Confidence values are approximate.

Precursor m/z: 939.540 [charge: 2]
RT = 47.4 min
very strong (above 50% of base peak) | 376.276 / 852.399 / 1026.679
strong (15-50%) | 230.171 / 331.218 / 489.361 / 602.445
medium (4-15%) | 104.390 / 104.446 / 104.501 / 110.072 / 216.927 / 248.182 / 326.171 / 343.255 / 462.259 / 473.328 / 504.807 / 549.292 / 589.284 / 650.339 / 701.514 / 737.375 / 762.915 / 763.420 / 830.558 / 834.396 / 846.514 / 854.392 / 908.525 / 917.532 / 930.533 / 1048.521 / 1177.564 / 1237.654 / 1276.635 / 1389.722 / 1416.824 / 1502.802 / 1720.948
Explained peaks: 376.276: y1+ +K(+229.16); 489.361: y2+ +I; 602.445: y3+ +L; 701.514: y4+ +V; 830.558: y5+ +E; 1026.679: y7+ +PV; 1416.824: y11+; 331.218: b1+ +(+229.16)-T; 462.259: b2+ +M; 549.292: b3+ +S; 650.339: b4+ +T; 737.375: b5+ +S; 852.399: b6+ +D; 1048.521: b8+ +PV; 1177.564: b9+ +E; 1276.635: b10+ +V; 1389.722: b11+ +L; 1502.802: b12+ +I; 834.396: b6-H2O+; 930.533: prec-H2O++; 326.171: int. PVE; 230.171: whole tag
Sequence: (+229.16)-TMSTSDPVEVLIK(+229.16), probability 99%
Monoisotopic mass: 1877.0585 Da; Explained intensity: 78%; Backbone bonds with an ion: 11 of 12; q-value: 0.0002; Protein's organism: Rattus norvegicus; Precursor neutral mass: 1877.065 Da

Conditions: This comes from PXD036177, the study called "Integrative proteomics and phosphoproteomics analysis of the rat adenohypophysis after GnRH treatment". Species of origin: Rattus norvegicus. Experimental condition: material: adenohypophysis; multiplexed conditions: negative control and GnRH (gonadorelin) treated. The digest was prepared with trypsin. Which instrument and fragmentation? Q Exactive HF and HCD.